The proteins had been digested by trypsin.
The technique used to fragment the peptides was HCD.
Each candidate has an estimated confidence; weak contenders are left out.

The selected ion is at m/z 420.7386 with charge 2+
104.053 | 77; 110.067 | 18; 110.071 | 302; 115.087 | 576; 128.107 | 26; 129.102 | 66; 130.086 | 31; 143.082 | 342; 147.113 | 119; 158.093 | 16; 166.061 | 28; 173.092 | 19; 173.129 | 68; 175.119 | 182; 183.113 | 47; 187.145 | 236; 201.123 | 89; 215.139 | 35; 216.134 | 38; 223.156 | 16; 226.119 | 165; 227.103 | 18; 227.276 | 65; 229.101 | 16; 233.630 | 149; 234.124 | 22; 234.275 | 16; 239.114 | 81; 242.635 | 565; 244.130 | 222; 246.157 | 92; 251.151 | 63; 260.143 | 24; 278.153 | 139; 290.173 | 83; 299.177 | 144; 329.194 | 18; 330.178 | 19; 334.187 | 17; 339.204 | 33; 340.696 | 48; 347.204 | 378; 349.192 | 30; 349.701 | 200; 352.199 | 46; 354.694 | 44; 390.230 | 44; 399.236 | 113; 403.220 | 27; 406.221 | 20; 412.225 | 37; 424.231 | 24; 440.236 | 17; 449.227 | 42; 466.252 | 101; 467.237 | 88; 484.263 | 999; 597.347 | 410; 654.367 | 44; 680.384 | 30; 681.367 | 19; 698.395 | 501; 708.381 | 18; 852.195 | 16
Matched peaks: 175.119: y1 +R, 246.157: y2 +A, 347.204: y3 +T, 484.263: y4 +H, 242.635: y4^2+, 597.347: y5 +I, 299.177: y5^2+, 698.395: y6 +T, 349.701: y6^2+, 143.082: b2 +AA, 244.130: b3 +T, 158.093: y1-17, 329.194: y3-18, 330.178: y3-17, 466.252: y4-18, 467.237: y4-17, 233.630: y4-18^2+, 234.124: y4-17^2+, 290.173: y5-18^2+, 680.384: y6-18, 681.367: y6-17, 340.696: y6-18^2+, 226.119: b3-18, 339.204: b4-18, 115.087: a2, 216.134: a3, 412.225: precursor-17^2+, 173.092: int(AT), 187.145: int(TI-28), 215.139: int(TI), 223.156: int(IH-28), 239.114: int(HT), 251.151: int(IH), 334.187: int(TIH-18), 352.199: int(TIH), 110.071: imm. H
Plausible peptides: {"AATIHTAR": "75%", "other": "25%"}